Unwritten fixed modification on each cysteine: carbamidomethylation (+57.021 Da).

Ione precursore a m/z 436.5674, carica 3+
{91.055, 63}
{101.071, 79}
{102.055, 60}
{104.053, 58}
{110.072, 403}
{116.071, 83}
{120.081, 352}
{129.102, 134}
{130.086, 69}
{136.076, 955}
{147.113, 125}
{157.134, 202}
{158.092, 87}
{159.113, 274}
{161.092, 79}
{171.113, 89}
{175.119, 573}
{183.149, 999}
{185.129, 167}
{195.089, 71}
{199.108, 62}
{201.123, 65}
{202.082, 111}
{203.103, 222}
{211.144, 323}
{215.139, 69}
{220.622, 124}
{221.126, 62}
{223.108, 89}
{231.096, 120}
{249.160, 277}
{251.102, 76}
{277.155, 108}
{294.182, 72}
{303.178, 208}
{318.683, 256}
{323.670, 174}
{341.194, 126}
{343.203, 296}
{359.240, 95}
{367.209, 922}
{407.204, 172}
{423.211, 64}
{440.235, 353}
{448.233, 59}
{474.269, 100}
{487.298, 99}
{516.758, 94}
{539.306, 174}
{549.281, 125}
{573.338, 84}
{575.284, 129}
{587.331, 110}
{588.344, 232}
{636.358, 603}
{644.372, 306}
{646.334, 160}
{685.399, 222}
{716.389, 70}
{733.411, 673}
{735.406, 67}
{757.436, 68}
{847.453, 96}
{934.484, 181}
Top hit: PLYSNPPVHGAR
P(correct): 99%
Modified residues: none | Molecular formula: C59H90N18O16 | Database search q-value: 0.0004 | Residues whose order the peaks leave open: P1-L2, G10-A11
Fragment matches:
{91.055, 63} <none>
{101.071, 79} <none>
{102.055, 60} <none>
{104.053, 58} <none>
{110.072, 403} <imm H>
{116.071, 83} <none>
{120.081, 352} <none>
{129.102, 134} <none>
{130.086, 69} <none>
{136.076, 955} <imm Y>
{147.113, 125} <none>
{157.134, 202} <none>
{158.092, 87} <y1-17>
{159.113, 274} <none>
{161.092, 79} <none>
{171.113, 89} <none>
{175.119, 573} <y1>
{183.149, 999} <a2>
{185.129, 167} <none>
{195.089, 71} <int HG>
{199.108, 62} <none>
{201.123, 65} <none>
{202.082, 111} <int SN>
{203.103, 222} <none>
{211.144, 323} <b2>
{215.139, 69} <none>
{220.622, 124} <y4^2>
{221.126, 62} <none>
{223.108, 89} <int YS-28>
{231.096, 120} <none>
{249.160, 277} <int LY-28>
{251.102, 76} <int YS>
{277.155, 108} <int LY>
{294.182, 72} <int PPV>
{303.178, 208} <y3>
{318.683, 256} <y6^2>
{323.670, 174} <none>
{341.194, 126} <none>
{343.203, 296} <none>
{359.240, 95} <none>
{367.209, 922} <y7^2>
{407.204, 172} <none>
{423.211, 64} <y4-17>
{440.235, 353} <y4>
{448.233, 59} <none>
{474.269, 100} <none>
{487.298, 99} <none>
{516.758, 94} <none>
{539.306, 174} <y5>
{549.281, 125} <y10^2>
{573.338, 84} <none>
{575.284, 129} <b5>
{587.331, 110} <none>
{588.344, 232} <none>
{636.358, 603} <y6>
{644.372, 306} <none>
{646.334, 160} <none>
{685.399, 222} <none>
{716.389, 70} <y7-17>
{733.411, 673} <y7>
{735.406, 67} <none>
{757.436, 68} <none>
{847.453, 96} <y8>
{934.484, 181} <y9>

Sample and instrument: The protease used was trypsin. Spectra were acquired by HCD fragmentation.